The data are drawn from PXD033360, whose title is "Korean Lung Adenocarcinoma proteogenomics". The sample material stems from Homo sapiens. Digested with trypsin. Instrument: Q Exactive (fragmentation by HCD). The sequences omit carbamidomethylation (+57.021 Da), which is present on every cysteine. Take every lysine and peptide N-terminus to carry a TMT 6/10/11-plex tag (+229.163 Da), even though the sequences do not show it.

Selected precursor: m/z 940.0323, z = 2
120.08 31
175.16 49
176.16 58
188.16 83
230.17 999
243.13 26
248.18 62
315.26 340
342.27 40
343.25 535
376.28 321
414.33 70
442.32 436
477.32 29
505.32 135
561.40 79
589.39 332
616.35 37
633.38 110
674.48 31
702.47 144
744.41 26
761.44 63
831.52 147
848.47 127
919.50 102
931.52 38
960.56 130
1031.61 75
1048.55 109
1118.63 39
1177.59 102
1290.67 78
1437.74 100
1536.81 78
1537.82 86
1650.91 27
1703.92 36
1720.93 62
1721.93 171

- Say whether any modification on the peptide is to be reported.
  No.

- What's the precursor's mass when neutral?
  Take the m/z, subtract 1.00728, multiply what remains by 2, and you get 1878.050 Da.

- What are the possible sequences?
  1) IVFLEEASQQEK | almost certain, 99%

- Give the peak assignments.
  y1 = 376.28; y2 = 505.32; y3 = 633.38; y4 = 761.44; y5 = 848.47; y6 = 919.50; y7 = 1048.55; y8 = 1177.59; y9 = 1290.67; y10 = 1437.74; y11 = 1536.81; b1 = 343.25; b2 = 442.32; b3 = 589.39; b4 = 702.47; b5 = 831.52; b6 = 960.56; b8 = 1118.63; y3-NH3 = 616.35; y4-NH3 = 744.41; a1 = 315.26; a2 = 414.33; a3 = 561.40; a4 = 674.48; prec-NH3++ = 931.52; internal LE = 243.13; F immonium = 120.08; intact tag = 230.17; y11 M+1 = 1537.82

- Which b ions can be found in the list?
  b1, b2, b3, b4, b5, b6 and b8.